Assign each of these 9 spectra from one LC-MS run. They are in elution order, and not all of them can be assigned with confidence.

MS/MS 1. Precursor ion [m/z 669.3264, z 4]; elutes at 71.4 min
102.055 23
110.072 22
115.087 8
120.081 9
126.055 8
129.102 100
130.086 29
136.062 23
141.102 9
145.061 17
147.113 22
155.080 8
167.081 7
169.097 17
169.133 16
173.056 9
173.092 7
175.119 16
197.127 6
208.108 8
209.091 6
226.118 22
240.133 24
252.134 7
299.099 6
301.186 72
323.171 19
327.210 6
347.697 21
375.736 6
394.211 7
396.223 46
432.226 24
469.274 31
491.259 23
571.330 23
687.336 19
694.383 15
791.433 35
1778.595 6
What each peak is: 102.06 imm E | 129.10 y1-H2O | 130.09 y1-NH3 | 141.10 internal-PA-CO | 145.06 internal-SG | 147.11 y1 | 155.08 internal-PG | 169.10 internal-PA | 169.13 internal-PV-CO | 197.13 internal-PV | 226.12 internal-PQ | 240.13 b2-H2O | 301.19 y3 | 323.17 internal-PPQ | 347.70 y7++ | 396.22 y8++ | 469.27 y5 | 491.26 internal-PAPPQ | 687.34 b7-H2O | 694.38 y7 | 791.43 y8
Candidate peptides: {"KETTSGTSTEPVKNSS(ph)PAPPQPAPGK isolated at M+1": "30%", "KETTSGTSTEPVKNS(ph)SPAPPQPAPGK isolated at M+1": "10%", "KETTS(ph)GTSTEPVKNSSPAPPQPAPGK isolated at M+1": "5%", "something else": "55%"}
The fragments leave the site open.

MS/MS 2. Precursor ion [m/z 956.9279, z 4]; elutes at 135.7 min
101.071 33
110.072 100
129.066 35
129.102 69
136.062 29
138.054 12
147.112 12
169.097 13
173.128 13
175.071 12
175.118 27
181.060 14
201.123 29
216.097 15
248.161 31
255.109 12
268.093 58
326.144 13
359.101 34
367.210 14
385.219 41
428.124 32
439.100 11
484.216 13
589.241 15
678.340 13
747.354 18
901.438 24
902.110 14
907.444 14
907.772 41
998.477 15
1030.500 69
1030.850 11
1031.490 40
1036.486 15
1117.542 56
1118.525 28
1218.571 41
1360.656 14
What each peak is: 101.07 imm Q | 110.07 imm H | 129.10 y1-H2O | 147.11 y1 | 175.07 b2 | 248.16 y2 | 326.14 internal-TSH | 367.21 y3-H2O | 385.22 y3 | 901.44 y8 | 907.44 y27+++ | 907.77 y27+++ isotope | 1118.53 y22-H2O++ | 1360.66 y27++
Candidate peptides: {"SSSC(cam)ES(ph)LGSQPAAARPPSVDSLSSASTSHSENSVHTK isolated at M+2": "10%", "SSS(ph)C(cam)ESLGSQPAAARPPSVDSLSSASTSHSENSVHTK isolated at M+2": "5%", "SSSC(cam)ESLGSQPAAARPPSVDSLSSAS(ph)TSHSENSVHTK isolated at M+2": "5%", "SSSC(cam)ESLGSQPAAARPPSVDSLSSASTS(ph)HSENSVHTK isolated at M+2": "5%", "something else": "75%"}
The fragments leave the site open.

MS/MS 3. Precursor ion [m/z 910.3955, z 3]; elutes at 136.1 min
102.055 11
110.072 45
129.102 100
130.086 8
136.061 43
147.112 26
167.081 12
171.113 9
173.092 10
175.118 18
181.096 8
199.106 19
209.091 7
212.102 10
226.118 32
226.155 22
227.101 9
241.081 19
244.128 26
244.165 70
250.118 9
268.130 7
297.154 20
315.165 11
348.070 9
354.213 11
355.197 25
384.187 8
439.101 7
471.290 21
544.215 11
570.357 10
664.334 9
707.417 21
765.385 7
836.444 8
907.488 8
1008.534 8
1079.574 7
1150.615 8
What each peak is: 102.06 imm E | 110.07 imm H | 129.10 y1-H2O | 130.09 y1-NH3 | 147.11 y1 | 171.11 internal-PT-CO | 173.09 internal-TA | 181.10 internal-PT-H2O | 199.11 internal-PT | 226.12 b2-H2O | 226.16 y2-H2O | 227.10 b2-NH3 | 244.13 b2 | 244.17 y2 | 297.15 b3-H2O | 315.17 b3 | 354.21 y6++ | 355.20 y3-NH3 | 471.29 y4 | 544.22 b5-H3PO4 | 570.36 y5 | 707.42 y6 | 907.49 y8 | 1008.53 y9 | 1079.57 y10 | 1150.62 y11
Candidate peptides: {"DKAC(cam)S(ph)PTSGS(ph)PTAGTAATAEHVVQPK isolated at M+1": "35%", "DKAC(cam)S(ph)PTSGSPT(ph)AGTAATAEHVVQPK isolated at M+1": "10%", "DKAC(cam)S(ph)PTS(ph)GSPTAGTAATAEHVVQPK isolated at M+1": "5%", "DKAC(cam)S(ph)PTSGSPTAGT(ph)AATAEHVVQPK isolated at M+1": "5%", "something else": "45%"}
The fragments leave the site open.

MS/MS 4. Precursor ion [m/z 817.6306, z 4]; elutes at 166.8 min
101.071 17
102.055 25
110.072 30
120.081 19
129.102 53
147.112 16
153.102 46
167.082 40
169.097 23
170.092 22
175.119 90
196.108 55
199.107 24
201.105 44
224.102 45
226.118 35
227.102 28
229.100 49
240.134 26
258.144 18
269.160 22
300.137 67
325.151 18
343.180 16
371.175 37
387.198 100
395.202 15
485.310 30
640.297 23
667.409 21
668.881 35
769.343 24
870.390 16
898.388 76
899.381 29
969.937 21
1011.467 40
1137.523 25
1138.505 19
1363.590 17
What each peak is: 101.07 imm Q | 102.06 imm E | 129.10 y1-H2O | 147.11 y1 | 240.13 internal-AAP | 258.14 y2-NH3 | 300.14 internal-PMA | 371.18 internal-PMAA | 485.31 y4 | 640.30 b6 | 667.41 y6-H3PO4 | 668.88 y13-H3PO4++ | 769.34 b7 | 870.39 a8 | 898.39 b8 | 1011.47 b9 | 1137.52 b11-H3PO4 | 1363.59 b13-H3PO4
Candidate peptides: {"ARGPEEEEIGS(ph)PEPMAAPASASQKLS(ph)PLQK isolated at M+2": "85%", "something else": "15%"}

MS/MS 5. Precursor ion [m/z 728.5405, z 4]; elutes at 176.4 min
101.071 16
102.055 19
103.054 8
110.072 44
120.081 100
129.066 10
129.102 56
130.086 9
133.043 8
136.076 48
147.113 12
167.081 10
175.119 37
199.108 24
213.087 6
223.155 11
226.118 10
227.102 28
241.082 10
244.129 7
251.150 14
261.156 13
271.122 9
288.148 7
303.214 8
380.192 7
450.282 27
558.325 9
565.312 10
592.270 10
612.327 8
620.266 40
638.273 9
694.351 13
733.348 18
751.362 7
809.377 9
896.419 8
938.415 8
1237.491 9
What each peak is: 101.07 imm Q | 102.06 a1 | 110.07 imm H | 120.08 imm F | 133.04 imm C(cam) | 136.08 imm Y | 175.12 y1 | 199.11 internal-PE-CO | 223.16 internal-IH-CO | 227.10 internal-PE | 241.08 b2-H2O | 251.15 internal-IH | 303.21 y2 | 380.19 internal-EIH | 450.28 y3 | 565.31 y4 | 620.27 b5-H2O | 638.27 b5 | 694.35 y5 | 733.35 b6-H2O | 751.36 b6 | 809.38 y6 | 896.42 b7-H2O | 938.42 y7 | 1237.49 y10-H3PO4
Candidate peptides: {"EEEIHIYQFPEC(cam)DS(ph)DEDEDFKR isolated at M+1": "85%", "something else": "15%"}

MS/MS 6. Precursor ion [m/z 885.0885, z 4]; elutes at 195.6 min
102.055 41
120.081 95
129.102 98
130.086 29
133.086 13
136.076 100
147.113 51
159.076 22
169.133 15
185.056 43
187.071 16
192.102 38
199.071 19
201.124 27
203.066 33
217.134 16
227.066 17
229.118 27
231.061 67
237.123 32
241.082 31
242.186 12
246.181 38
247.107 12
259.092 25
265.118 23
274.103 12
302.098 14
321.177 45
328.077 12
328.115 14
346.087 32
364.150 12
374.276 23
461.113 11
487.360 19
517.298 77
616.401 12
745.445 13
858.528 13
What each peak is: 102.06 imm E | 120.08 imm F | 129.10 y1-H2O | 130.09 y1-NH3 | 136.08 imm Y | 147.11 y1 | 237.12 a2 | 246.18 y2 | 247.11 b2-H2O | 265.12 b2 | 302.10 internal-DDA | 346.09 internal-DDD | 364.15 internal-TFD | 374.28 y3 | 461.11 internal-DDDD | 487.36 y4 | 616.40 y5 | 745.45 y6 | 858.53 y7
Candidate peptides: {"YTFDFS(ph)EEEDDDADDDDDDNNDLEELKVK isolated at M+2": "80%", "something else": "20%"}

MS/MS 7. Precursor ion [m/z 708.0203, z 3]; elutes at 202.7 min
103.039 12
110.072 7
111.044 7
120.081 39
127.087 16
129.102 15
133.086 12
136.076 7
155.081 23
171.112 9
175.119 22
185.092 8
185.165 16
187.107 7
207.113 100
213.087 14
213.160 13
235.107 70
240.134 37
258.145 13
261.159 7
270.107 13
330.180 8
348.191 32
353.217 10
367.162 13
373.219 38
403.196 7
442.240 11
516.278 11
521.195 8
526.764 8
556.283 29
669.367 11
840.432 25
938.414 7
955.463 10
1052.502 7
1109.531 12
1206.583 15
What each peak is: 120.08 imm F | 127.09 internal-PG-CO | 155.08 internal-PG | 171.11 internal-VA | 175.12 y1 | 185.09 internal-PD-CO | 185.17 internal-LV-CO | 187.11 internal-SV | 207.11 a2 | 213.09 internal-PD | 213.16 internal-LV | 235.11 b2 | 240.13 internal-VAS-H2O | 258.15 internal-VAS | 261.16 internal-FL | 270.11 internal-GPD | 330.18 b3-H2O | 348.19 b3 | 367.16 internal-PGPD | 373.22 y3 | 442.24 y4-H3PO4 | 526.76 y10-H3PO4++ | 556.28 y5-H3PO4 | 669.37 y6-H3PO4 | 840.43 y8-H3PO4 | 938.41 y8 | 955.46 y9-H3PO4 | 1052.50 y10-H3PO4 | 1109.53 y11-H3PO4 | 1206.58 y12-H3PO4
Candidate peptides: {"SFLVASVLPGPDGNINS(ph)PTR isolated at M+1": "55%", "something else": "45%"}

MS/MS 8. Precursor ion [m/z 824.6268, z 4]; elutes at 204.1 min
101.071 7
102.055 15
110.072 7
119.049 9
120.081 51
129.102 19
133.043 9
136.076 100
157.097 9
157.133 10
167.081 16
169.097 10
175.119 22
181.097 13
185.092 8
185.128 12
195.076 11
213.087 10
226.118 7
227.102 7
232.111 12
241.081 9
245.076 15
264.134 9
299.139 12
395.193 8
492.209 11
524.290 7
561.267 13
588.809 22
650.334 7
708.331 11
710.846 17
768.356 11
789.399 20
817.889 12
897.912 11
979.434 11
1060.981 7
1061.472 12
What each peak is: 101.07 imm Q | 102.06 imm E | 120.08 imm F | 133.04 imm C(cam) | 136.08 imm Y | 157.13 a2 | 169.10 internal-AP | 175.12 y1 | 185.13 b2 | 226.12 internal-QP | 245.08 internal-DE | 395.19 internal-PPAE | 524.29 y8++ | 588.81 y9++ | 710.85 y11++ | 768.36 y12++ | 789.40 y6-NH3 | 817.89 y13++ | 897.91 y14++ | 979.43 y15++ | 1060.98 y16++ | 1061.47 b10
Candidate peptides: {"ALAPS(ph)PPAEFIYYC(cam)VDEDELQPYTNRR isolated at M+1": "90%"}

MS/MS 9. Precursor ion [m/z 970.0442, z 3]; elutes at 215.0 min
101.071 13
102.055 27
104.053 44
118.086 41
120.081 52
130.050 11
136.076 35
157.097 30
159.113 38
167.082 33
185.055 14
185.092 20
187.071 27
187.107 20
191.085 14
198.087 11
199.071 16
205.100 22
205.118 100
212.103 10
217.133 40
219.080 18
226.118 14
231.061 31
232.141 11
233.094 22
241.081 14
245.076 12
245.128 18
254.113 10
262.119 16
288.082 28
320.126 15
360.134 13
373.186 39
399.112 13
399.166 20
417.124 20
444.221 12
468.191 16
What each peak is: 101.07 imm Q | 102.06 imm E | 104.05 imm M | 118.09 y1 | 120.08 imm F | 136.08 imm Y | 157.10 internal-PS-CO | 167.08 internal-PS-H2O | 185.09 internal-PS | 187.07 internal-GE | 187.11 y2-H2O | 191.09 internal-SM-CO | 205.10 internal-MT-CO | 205.12 y2 | 212.10 internal-NP | 217.13 internal-PF-CO | 219.08 internal-SM | 231.06 b2 | 233.09 internal-MT | 245.13 internal-PF | 262.12 internal-NF | 288.08 b3 | 320.13 internal-SMT | 360.13 internal-MGGN | 373.19 internal-PFQ | 399.11 b4-H2O | 417.12 b4
Candidate peptides: {"DDGEMGGNFLNPFQSESYS(ph)PSMTMSV isolated at M+1": "30%", "DDGEMGGNFLNPFQSESYSPS(ph)MTMSV isolated at M+1": "10%", "something else": "60%"}
The fragments leave the site open.

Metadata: Material from Homo sapiens was analysed. Phosphoproteomics of human multiple myeloma cell lines to study RAS-related signaling. Here two lines, MM.1S and AMO-1, are profiled in three biological replicates each, label-free. Proteins were subjected to digestion with trypsin. Setup: Q Exactive Plus, HCD.